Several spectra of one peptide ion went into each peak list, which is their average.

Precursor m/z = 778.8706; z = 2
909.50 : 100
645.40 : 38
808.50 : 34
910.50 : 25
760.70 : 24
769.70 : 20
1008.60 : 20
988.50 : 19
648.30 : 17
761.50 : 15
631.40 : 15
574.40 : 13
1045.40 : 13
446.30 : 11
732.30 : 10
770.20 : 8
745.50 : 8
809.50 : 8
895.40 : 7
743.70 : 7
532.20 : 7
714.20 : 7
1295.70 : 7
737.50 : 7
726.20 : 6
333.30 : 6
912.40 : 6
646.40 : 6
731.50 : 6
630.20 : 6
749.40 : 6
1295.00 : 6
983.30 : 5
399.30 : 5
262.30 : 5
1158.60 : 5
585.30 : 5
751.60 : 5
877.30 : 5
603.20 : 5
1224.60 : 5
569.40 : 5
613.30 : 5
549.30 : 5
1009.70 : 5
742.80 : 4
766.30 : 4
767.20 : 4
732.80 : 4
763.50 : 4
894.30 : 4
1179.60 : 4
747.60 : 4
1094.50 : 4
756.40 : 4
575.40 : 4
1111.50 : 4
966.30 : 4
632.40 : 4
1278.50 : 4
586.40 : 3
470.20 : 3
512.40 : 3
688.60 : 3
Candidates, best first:
#1 FDDGNVTYAQLASR (99%)
Monoisotopic mass: 1555.7267 Da
Share of listed intensity explained: 64%
Bonds covered: 9 of 13
Protein match: Phosphatidylinositol 4-kinase stt4 (stt4, Q9USR3)
Protein's organism: Schizosaccharomyces pombe
Order not fixed by the main ion series: F1-D3, G4-N5, S13-R14
Peaks accounted for: 909.50 -> y(8); 645.40 -> y(6); 808.50 -> y(7); 910.50 -> y(8) 13C; 769.70 -> p-H2O^2+; 1008.60 -> y(9); 648.30 -> b(6); 631.40 -> b(6)-NH3; 574.40 -> y(5); 446.30 -> y(4); 732.30 -> b(7)-NH3; 809.50 -> y(7) 13C; 895.40 -> b(8)-NH3; 532.20 -> b(5)-NH3; 1295.70 -> b(12); 333.30 -> y(3); 912.40 -> b(8); 646.40 -> y(6) 13C; 630.20 -> b(6)-H2O; 749.40 -> b(7); 262.30 -> y(2); 1224.60 -> b(11); 549.30 -> b(5); 1009.70 -> y(9) 13C; 1179.60 -> y(11); 1094.50 -> b(10)-NH3; 575.40 -> y(5) 13C; 1111.50 -> b(10); 632.40 -> b(6)-NH3 13C

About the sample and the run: Biological source: Schizosaccharomyces pombe. Peptide fragmentation: CID. Low-resolution MS/MS; allow 0.5 m/z on fragment masses.